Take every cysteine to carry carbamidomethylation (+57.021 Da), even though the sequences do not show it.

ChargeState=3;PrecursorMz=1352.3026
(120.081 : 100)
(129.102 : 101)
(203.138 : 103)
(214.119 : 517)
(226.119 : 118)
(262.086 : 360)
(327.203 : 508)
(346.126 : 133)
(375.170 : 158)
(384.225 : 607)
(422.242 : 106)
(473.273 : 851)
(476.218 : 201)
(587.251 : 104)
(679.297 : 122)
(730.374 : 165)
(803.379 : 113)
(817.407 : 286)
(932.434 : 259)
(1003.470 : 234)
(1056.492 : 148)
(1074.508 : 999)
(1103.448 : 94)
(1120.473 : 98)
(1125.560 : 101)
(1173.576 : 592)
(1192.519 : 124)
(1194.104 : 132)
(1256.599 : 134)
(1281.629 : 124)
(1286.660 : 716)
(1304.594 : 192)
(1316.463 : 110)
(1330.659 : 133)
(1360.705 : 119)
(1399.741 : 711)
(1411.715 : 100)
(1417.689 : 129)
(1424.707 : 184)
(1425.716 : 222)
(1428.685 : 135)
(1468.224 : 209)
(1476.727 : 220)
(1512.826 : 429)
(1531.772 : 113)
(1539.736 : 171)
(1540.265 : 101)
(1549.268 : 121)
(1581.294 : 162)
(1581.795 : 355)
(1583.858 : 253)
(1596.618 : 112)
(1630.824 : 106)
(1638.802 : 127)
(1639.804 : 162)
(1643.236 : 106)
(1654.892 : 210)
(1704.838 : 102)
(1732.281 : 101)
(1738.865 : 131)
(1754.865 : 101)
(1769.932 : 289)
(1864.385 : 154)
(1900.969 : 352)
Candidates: no reliable match
Observed mass: 4053.886 Da

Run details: Species: Borreliella burgdorferi. Sample conditions: run type: fraction series; strain: B31-5A4; extract: total proteome, high pH reversed-phase fractionation; fraction: fraction 4.